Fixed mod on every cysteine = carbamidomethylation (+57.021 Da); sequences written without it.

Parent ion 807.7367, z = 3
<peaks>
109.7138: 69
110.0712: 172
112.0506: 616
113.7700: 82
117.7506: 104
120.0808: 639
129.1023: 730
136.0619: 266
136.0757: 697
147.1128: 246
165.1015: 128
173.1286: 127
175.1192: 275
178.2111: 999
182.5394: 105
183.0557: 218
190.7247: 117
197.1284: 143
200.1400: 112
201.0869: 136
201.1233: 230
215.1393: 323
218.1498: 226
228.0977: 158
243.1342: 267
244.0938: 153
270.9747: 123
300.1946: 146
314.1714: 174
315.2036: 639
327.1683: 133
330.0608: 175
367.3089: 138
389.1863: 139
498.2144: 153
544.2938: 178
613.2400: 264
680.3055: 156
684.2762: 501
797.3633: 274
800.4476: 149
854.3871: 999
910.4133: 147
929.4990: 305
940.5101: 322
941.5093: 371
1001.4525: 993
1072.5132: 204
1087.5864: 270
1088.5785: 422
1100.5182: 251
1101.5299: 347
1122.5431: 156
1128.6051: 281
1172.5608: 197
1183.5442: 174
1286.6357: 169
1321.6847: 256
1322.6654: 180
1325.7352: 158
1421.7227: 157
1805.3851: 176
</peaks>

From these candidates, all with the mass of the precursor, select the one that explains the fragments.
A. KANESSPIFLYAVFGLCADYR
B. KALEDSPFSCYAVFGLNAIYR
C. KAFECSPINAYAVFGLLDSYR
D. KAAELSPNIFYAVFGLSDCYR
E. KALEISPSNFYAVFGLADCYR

Option: E; peptide: KALEISPSNFYAVFGLADCYR.

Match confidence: 99%
Matched peaks:
* 120.08 = Imm-F
* 136.08 = Imm-Y
* 175.12 = y1
* 200.14 = b2
* 314.17 = int. ALE
* 498.21 = y3
* 544.29 = b10(2+)
* 613.24 = y4
* 680.31 = int. PSNFYA
* 684.28 = y5
* 797.36 = y6
* 854.39 = y7
* 940.51 = b9
* 941.51 = b9 M+1
* 1001.45 = y8
* 1087.59 = b10
* 1100.52 = y9
* 1321.68 = b12